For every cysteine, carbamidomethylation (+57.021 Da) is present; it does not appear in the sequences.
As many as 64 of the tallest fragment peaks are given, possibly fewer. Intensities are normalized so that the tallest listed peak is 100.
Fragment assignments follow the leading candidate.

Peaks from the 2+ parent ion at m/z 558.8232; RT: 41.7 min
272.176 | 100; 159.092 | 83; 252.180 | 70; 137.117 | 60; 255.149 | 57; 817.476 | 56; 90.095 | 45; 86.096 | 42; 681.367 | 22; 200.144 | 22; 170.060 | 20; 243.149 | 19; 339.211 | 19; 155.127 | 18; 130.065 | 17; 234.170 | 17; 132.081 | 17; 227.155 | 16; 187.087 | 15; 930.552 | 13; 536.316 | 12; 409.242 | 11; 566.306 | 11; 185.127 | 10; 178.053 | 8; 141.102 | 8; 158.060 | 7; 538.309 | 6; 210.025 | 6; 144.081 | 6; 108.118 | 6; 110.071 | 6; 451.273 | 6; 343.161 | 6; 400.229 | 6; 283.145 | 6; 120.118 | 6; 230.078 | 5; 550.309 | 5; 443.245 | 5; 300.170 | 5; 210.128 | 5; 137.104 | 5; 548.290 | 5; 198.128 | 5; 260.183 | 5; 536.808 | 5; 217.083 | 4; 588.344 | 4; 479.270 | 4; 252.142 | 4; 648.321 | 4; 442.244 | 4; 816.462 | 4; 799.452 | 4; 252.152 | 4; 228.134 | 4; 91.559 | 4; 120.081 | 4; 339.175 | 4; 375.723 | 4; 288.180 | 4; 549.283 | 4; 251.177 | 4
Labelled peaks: 155.127 y1 +K[Label:13C(6)15N(2)] | 252.180 y2 +P | 339.211 y3 +S | 681.367 y6 +DNI | 817.476 y7 +K[Label:13C(6)15N(2)] | 409.242 y7^2+ | 930.552 y8 +I | 300.170 b2 +WI | 137.117 y1-H2O | 234.170 y2-H2O | 648.321 b5-NH3 | 272.176 a2 | 550.309 p-NH3^2+ | 228.134 int NI | 230.078 int DN | 252.142 int K[Label:13C(6)15N(2)]D | 343.161 int DNI | 479.270 int IK[Label:13C(6)15N(2)]DN | 86.096 immonium L/I | 159.092 immonium W
Leading candidate: WIK[Label:13C(6)15N(2)]DNISPK[Label:13C(6)15N(2)]
Reliability: firm
PTMs: a heavy SILAC label on K3 and a heavy SILAC label on K9 | Formula: C39[13C]12H81N9[15N]4O14 | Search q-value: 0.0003 | From protein: Eukaryotic translation initiation factor 4 gamma 2 (EIF4G2, P78344) | Species: Homo sapiens | Observed mass: 1115.632 Da | Order taken from the database: D4-I6

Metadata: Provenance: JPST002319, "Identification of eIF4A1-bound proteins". Sample species: Homo sapiens. SILAC labelling (light naive, heavy SBP-eIF4A1); streptavidin pulldown from lysates; pulldowns pooled; LC-MS/MS on Q Exactive. The sample: strain: HEK293; material: cells; extract: streptavidin pulldown; silac mix: light naive cells vs heavy SBP-tagged eIF4A1-expressing cells. Digestion enzyme: trypsin. What were the spectra measured on? Q Exactive.